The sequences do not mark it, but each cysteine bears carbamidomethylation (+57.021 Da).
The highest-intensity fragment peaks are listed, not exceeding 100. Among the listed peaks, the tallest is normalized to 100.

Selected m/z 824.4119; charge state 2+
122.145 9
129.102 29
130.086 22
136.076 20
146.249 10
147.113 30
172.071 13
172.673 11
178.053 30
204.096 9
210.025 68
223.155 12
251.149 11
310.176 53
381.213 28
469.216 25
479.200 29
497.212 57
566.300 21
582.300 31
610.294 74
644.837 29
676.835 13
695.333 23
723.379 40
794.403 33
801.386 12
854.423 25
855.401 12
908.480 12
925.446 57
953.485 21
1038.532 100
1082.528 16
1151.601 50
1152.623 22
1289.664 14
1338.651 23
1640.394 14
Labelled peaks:
* 129.102 = y1-H2O
* 130.086 = y1-NH3
* 136.076 = imm Y
* 147.113 = y1
* 172.071 = b2
* 223.155 = int(HI-CO)
* 251.149 = int(HI)
* 310.176 = y2
* 381.213 = y3
* 469.216 = a5
* 479.200 = b5-H2O
* 497.212 = b5
* 566.300 = y5
* 582.300 = a6
* 610.294 = b6
* 644.837 = y11^2+
* 695.333 = y6
* 723.379 = b7
* 794.403 = y7
* 854.423 = b8
* 925.446 = y8
* 953.485 = b9
* 1038.532 = y9
* 1082.528 = b10
* 1151.601 = y10
* 1338.651 = b13
Likeliest peptide: GNTSHIIMVEGQAYK
Confidence: high
Lower-ranked matches: none
Mods: none; Monoisotopic mass: 1646.8086 Da; Cleavages seen: 11 of 14; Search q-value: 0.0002; Observed mass: 1646.809 Da; Order taken from the database: G1-N2, T3-S4, G11-Q12

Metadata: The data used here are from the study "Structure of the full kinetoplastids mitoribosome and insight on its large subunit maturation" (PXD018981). Organisms in this study: Leishmania tarentolae and Trypanosoma cruzi cruzi. Proteolytic enzyme: trypsin. Note that the instrument was Q Exactive.